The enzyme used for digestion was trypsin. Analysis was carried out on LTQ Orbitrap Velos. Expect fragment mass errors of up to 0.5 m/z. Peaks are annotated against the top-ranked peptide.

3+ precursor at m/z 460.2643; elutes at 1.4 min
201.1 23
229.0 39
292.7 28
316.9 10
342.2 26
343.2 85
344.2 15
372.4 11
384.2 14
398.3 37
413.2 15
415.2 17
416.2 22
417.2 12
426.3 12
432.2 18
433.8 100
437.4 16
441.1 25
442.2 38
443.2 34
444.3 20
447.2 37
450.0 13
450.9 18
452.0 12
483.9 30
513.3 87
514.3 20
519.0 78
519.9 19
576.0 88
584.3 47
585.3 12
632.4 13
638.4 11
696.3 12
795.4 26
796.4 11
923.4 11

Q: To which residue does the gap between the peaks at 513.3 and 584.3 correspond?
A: With a residue mass of 71.0, alanine (A) matches the gap of 71.0.

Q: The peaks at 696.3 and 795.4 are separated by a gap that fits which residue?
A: Peak-to-peak difference 99.1; matches valine (V), residue mass 99.1.

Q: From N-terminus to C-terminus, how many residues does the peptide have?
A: The peptide has 13 residues.

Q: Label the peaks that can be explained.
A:
343.2: y3 +PAR
513.3: y5 +GL
584.3: y6 +A
292.7: y6++
483.9: y9++ +PWV
576.0: y11++ +LA
632.4: y12++ +L
229.0: b2 +DL
413.2: b4 +LA
696.3: b6 +PW
795.4: b7 +V
398.3: b7++
433.8: b8++ +A
923.4: b9 +G
519.0: b10++ +L
201.1: a2
342.2: b3 or y7++
514.3: y5 iso1
585.3: y6 iso1
796.4: b7 iso1

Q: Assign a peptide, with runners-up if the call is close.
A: {"DLLAPWVAGLPAR": 0.99}

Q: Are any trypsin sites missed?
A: None present.